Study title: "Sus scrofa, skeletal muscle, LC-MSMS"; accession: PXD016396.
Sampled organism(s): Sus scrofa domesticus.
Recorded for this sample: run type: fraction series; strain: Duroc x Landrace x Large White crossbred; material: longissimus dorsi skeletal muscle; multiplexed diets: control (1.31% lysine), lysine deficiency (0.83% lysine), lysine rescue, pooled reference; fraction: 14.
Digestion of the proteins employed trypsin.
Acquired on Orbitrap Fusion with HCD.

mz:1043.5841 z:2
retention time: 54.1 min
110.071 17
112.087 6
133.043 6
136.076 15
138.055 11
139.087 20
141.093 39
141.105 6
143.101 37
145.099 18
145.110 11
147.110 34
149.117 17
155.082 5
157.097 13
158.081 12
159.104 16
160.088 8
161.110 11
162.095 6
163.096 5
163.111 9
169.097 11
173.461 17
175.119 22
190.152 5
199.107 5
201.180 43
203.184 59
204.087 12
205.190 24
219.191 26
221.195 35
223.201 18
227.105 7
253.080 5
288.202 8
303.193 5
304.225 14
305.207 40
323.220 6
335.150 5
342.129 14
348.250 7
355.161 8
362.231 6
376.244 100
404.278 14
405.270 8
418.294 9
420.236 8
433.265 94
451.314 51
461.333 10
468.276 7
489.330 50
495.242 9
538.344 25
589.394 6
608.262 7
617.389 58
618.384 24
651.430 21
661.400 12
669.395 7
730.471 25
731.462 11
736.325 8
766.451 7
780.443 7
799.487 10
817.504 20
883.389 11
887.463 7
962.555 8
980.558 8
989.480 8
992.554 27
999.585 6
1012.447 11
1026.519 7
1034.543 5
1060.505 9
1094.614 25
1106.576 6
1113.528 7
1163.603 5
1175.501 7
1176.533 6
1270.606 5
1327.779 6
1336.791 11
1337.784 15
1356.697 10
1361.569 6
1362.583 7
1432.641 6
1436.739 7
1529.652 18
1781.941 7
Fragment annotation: 451.314 -> y1+, 538.344 -> y2+, 651.430 -> y3+, 766.451 -> y4+, 992.554 -> y6+, 1106.576 -> y7+, 1356.697 -> y9+, 376.244 -> b1+, 489.330 -> b2+, 617.389 -> b3+, 730.471 -> b4+, 817.504 -> b5+, 980.558 -> b6+, 1094.614 -> b7+, 799.487 -> b5-H2O+, 962.555 -> b6-H2O+, 348.250 -> a1+, 461.333 -> a2+, 589.394 -> a3+, 342.129 -> int. PED, 136.076 -> Y immonium
Interpretation: [iTRAQ8plex]-AIQISYNPEDLSK[iTRAQ8plex] (99%)
Modified residues: an iTRAQ 8-plex tag on the N-terminus and an iTRAQ 8-plex tag on K13
Molecular formula: C79[13C]14H152N22[15N]2O29
Theoretical neutral mass: 2085.1567 Da
Cleavages seen: 11 of 12
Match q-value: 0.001
Precursor neutral mass: 2085.154 Da
Order not shown by the fragments: P8-E9